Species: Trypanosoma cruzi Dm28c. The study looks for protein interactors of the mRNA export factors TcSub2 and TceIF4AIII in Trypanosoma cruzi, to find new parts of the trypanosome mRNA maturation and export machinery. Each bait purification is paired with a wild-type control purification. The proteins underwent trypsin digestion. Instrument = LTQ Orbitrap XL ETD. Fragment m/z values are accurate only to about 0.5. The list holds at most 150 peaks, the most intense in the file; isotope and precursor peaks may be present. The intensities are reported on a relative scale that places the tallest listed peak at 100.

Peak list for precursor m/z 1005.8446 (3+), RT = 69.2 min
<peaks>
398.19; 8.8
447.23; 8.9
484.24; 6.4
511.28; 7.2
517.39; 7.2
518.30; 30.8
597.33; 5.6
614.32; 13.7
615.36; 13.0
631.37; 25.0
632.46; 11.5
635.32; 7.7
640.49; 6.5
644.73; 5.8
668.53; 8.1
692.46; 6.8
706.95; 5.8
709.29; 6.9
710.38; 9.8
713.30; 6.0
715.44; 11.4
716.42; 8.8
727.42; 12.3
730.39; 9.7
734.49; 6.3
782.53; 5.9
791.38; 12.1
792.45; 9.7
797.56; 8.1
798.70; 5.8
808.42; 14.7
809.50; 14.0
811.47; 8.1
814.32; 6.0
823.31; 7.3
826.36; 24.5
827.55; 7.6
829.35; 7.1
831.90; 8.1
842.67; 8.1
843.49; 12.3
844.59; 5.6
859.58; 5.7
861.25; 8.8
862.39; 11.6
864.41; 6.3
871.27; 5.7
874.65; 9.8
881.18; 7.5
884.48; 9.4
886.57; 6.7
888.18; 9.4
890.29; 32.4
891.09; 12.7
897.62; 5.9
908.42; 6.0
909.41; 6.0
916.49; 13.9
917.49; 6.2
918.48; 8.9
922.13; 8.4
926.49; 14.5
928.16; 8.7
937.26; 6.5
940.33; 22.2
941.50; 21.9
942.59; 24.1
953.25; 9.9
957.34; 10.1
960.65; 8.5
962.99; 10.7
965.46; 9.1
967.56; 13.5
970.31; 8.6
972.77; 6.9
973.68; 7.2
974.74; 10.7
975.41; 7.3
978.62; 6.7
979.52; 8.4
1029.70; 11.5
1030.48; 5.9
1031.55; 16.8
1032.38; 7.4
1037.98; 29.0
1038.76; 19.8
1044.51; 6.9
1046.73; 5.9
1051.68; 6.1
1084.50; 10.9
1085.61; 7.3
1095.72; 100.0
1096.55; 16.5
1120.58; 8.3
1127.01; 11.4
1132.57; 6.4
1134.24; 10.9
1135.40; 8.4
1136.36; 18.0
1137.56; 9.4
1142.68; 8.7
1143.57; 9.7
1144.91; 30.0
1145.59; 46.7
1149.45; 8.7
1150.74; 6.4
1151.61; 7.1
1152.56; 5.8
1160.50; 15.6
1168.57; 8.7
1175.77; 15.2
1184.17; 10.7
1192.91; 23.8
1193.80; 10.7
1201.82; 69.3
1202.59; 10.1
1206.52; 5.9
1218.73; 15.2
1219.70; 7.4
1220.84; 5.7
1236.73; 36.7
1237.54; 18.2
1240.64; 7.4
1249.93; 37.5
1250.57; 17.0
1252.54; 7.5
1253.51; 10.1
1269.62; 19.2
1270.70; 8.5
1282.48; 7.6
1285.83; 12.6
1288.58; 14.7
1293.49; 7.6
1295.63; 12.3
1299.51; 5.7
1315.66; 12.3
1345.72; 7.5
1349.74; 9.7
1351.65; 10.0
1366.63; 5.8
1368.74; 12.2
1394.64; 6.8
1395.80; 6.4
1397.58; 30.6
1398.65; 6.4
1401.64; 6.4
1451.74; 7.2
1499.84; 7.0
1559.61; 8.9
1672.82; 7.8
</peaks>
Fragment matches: {"447.23": "y4", "518.30": "y5", "631.37": "y6", "730.39": "y7", "859.58": "y8", "916.49": "y9", "1031.55": "y10", "1160.50": "y11", "1288.58": "y12", "1401.64": "y13", "890.29": "y17^2", "940.33": "y18^2", "1037.98": "y20^2", "1095.72": "y21^2", "1201.82": "y23^2", "1315.66": "y25^2", "614.32": "b6", "727.42": "b7", "1236.73": "b12", "1451.74": "b15", "1249.93": "b24^2", "484.24": "b5-17", "597.33": "b6-17", "710.38": "b7-17", "1120.58": "b11-17", "1218.73": "b12-18", "1184.17": "b23-18^2", "1397.58": "b27-18^2", "1143.57": "b22^2 or y11-17", "632.46": "y6+i", "917.49": "y9+i", "1032.38": "y10+i", "1237.54": "b12+i"}
Match: GETVNLIVDPVVGGTYLQEDGEVLAQDGK
Estimated probability: 99%
Modified residues: none | Chemical formula: C131H211N33O48 | Intensity explained: 36% | Bond coverage: 18 of 28 | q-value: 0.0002 | Neutral mass: 3014.512 Da